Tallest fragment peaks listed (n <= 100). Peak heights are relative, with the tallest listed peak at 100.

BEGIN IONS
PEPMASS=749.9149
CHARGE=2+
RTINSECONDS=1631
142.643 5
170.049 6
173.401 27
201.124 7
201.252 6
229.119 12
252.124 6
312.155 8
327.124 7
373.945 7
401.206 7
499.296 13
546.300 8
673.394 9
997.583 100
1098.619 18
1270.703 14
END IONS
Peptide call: VETATPQVQASVLR, high
Mods: none; Chemical formula: C64H111N19O22; Monoisotopic mass: 1497.8151 Da; Explained intensity: 72%; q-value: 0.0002; Protein match: Glutamyl-tRNA(Gln) amidotransferase subunit A (gatA1, A0A0D8FW34); Measured neutral mass: 1497.815 Da; Cleavage: one end was not made by the enzyme; Residues the ladder does not order: V1-E2, T3-A4, P6-V8, Q9-R14
Fragment ions:
201.124 → a2
229.119 → b2
312.155 → b3-H2O
401.206 → b4
499.296 → y9++
673.394 → y6
997.583 → y9
1098.619 → y10
1270.703 → y12

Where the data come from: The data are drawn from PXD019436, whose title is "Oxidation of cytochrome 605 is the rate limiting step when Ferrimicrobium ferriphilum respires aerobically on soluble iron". This one is from Ferrimicrobium acidiphilum DSM 19497. Sample conditions: run type: fraction series; strain: DSM 19497; material: cells; fraction: basic reverse phase fraction 07. The proteins underwent trypsin digestion. Spectra were acquired by HCD fragmentation; the instrument was Orbitrap Fusion.